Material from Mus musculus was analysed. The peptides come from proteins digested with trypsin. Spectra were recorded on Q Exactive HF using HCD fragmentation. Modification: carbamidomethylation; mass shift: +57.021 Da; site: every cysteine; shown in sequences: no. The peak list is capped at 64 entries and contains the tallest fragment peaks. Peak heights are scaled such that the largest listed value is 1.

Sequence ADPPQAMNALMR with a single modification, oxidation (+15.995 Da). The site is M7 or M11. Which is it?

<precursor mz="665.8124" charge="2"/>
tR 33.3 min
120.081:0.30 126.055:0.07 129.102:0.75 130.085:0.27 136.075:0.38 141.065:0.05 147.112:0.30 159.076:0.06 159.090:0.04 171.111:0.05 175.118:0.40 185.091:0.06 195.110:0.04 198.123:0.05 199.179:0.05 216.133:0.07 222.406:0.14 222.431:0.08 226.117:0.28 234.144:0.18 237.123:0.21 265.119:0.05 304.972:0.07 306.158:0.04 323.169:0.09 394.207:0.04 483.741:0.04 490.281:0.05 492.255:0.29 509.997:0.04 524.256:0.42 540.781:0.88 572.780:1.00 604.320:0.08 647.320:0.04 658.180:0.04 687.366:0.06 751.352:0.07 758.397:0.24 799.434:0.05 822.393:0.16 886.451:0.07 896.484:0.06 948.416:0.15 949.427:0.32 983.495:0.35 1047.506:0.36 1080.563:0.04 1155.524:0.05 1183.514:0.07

ion(s): y2 at 306.158, y4 at 490.281 and y5 at 604.320 | fits: M7 | does not fit: M11. The site is M7, and the peptide is written ADPPQAM[Oxidation]NALMR.

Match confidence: 0.99
Peak labels: 159.076: a2 | 175.118: y1 | 306.158: y2 | 323.169: int(PPQ) | 394.207: int(PPQA) | 490.281: y4 | 492.255: y9-CH4SO 2+ | 524.256: y9 2+ | 540.781: y10-CH4SO 2+ | 572.780: y10 2+ | 604.320: y5 | 751.352: y6 | 758.397: y7-CH4SO | 822.393: y7 | 886.451: y8-CH4SO | 1047.506: y9 | 1080.563: y10-CH4SO